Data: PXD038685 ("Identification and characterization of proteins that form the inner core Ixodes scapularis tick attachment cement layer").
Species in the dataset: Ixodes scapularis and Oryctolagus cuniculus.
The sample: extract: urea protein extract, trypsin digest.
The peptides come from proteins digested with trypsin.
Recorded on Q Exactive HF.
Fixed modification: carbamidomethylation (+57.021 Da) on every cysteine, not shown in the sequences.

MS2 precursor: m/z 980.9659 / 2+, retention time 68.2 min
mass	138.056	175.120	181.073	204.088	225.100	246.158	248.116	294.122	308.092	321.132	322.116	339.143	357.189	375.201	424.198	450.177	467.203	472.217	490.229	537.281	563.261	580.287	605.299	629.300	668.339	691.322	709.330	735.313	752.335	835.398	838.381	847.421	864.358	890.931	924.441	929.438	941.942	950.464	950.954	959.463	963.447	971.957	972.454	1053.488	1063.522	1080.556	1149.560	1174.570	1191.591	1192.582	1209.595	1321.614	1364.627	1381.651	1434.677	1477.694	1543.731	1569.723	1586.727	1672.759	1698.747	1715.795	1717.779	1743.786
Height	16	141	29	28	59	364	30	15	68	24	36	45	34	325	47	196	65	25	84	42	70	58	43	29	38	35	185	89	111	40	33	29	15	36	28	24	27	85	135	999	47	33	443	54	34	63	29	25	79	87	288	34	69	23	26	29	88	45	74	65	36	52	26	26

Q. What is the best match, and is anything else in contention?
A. [+43.0058]-HSAQIGDESFSIRDEAR (prob. 90%)

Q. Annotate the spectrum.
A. 972.454: p-17^2, 246.158: y2, 375.201: y3, 1209.595: y10, 450.177: b4-17, 175.120: y1, 752.335: b7, 735.313: b7-17, 490.229: y4, 1191.591: y10-18, 1586.727: b14, 563.261: b5-17, 1364.627: y12-17, 467.203: b4, 1080.556: y9, 580.287: b5, 339.143: b3, 605.299: y10^2, 1698.747: b15-17, 890.931: y16^2, 691.322: y12^2, 1063.522: y9-17, 357.189: y3-18, 971.957: p-18^2, 1477.694: y13-17, 181.073: b1, 629.300: y5-17, 847.421: y15^2, 472.217: y4-18, 321.132: b3-18, 1381.651: y12, 864.358: b8-17

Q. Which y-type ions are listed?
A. y1, y2, y3, y4, y9, y10, y12, y15 and y16.

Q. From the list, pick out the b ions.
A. b1, b3, b4, b5, b7 and b14.